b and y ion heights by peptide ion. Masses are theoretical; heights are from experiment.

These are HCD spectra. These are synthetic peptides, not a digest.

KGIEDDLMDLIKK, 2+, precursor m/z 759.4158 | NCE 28
    (147.113, 333) "y1"
    (275.208, 1000) "y2"
    (501.376, 500) "y4"
    (543.277, 167) "b5"
    (658.304, 167) "b6"
    (695.368, 667) "y12++"
    (860.527, 167) "y7"
    (1017.456, 500) "b9"
    (1090.581, 167) "y9"
    (1130.540, 500) "b10"
    (1219.624, 167) "y10"
    (1243.624, 834) "b11"

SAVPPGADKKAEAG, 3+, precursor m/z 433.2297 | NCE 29
    (147.076, 10) "y2"
    (159.076, 160) "b2"
    (258.145, 40) "b3"
    (423.719, 20) "y9++"
    (472.246, 270) "y10++"
    (475.251, 10) "y5"
    (520.772, 1000) "y11++"
    (570.306, 50) "y12++"
    (603.346, 20) "y6"
    (846.432, 20) "y9"
    (943.484, 100) "y10"

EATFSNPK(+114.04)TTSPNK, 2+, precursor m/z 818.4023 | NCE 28
    (201.087, 90) "b2"
    (261.156, 30) "y2"
    (302.135, 130) "b3"
    (358.208, 270) "y3"
    (445.241, 150) "y4"
    (493.767, 190) "y8++"
    (546.288, 120) "y5"
    (647.336, 160) "y6"
    (650.278, 50) "b6"
    (667.839, 130) "y11++"
    (718.362, 140) "y12++"
    (889.474, 60) "y7"
    (986.527, 1000) "y8"
    (1100.569, 350) "y9"
    (1187.601, 470) "y10"
    (1191.564, 40) "b10"
    (1278.596, 70) "b11"
    (1334.670, 150) "y11"

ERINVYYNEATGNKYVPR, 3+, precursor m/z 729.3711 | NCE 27
    (272.172, 800) "y2"
    (371.240, 400) "y3"
    (417.235, 400) "y7++"
    (467.759, 600) "y8++"
    (503.277, 600) "y9++"
    (534.303, 800) "y4"
    (591.283, 600) "b9++"
    (612.346, 800) "b5"
    (662.398, 200) "y5"
    (775.410, 1000) "b6"
    (776.441, 400) "y6"
    (833.463, 800) "y7"
    (934.510, 800) "y8"
    (938.473, 600) "b7"
    (1005.548, 400) "y9"
    (1052.516, 400) "b8"
    (1181.559, 400) "b9"

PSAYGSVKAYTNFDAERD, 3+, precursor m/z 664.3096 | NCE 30
    (134.045, 271) "y1"
    (185.092, 627) "b2"
    (256.129, 627) "b3"
    (290.146, 153) "y2"
    (376.664, 17) "y6++"
    (395.708, 34) "b8++"
    (419.193, 254) "b4"
    (431.227, 119) "b9++"
    (476.214, 51) "b5"
    (490.226, 525) "y4"
    (512.759, 34) "b10++"
    (563.246, 85) "b6"
    (605.253, 491) "y5"
    (662.314, 102) "b7"
    (665.307, 712) "y11++"
    (714.841, 102) "y12++"
    (751.352, 51) "b14++"
    (752.321, 424) "y6"
    (758.357, 102) "y13++"
    (786.870, 475) "y14++"
    (790.409, 119) "b8"
    (851.391, 51) "b16++"
    (861.446, 68) "b9"
    (866.364, 356) "y7"
    (868.400, 542) "y15++"
    (903.918, 678) "y16++"
    (947.434, 1000) "y17++"
    (967.412, 525) "y8"
    (1024.510, 51) "b10"
    (1130.475, 390) "y9"
    (1201.512, 559) "y10"
    (1329.607, 169) "y11"

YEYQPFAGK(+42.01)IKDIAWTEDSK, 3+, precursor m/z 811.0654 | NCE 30
    (147.113, 60) "y1"
    (234.145, 70) "y2"
    (293.113, 340) "b2"
    (349.172, 20) "y3"
    (456.177, 90) "b3"
    (579.262, 90) "y5"
    (653.338, 50) "y11++"
    (765.341, 40) "y6"
    (766.901, 20) "y13++"
    (802.420, 110) "y14++"
    (836.378, 50) "y7"
    (875.954, 60) "y15++"
    (924.481, 1000) "y16++"
    (949.463, 20) "y8"
    (988.510, 40) "y17++"
    (1064.490, 40) "y9"
    (1070.042, 140) "y18++"
    (1134.563, 20) "y19++"
    (1192.584, 60) "y10"
    (1305.668, 20) "y11"
    (1532.796, 20) "y13"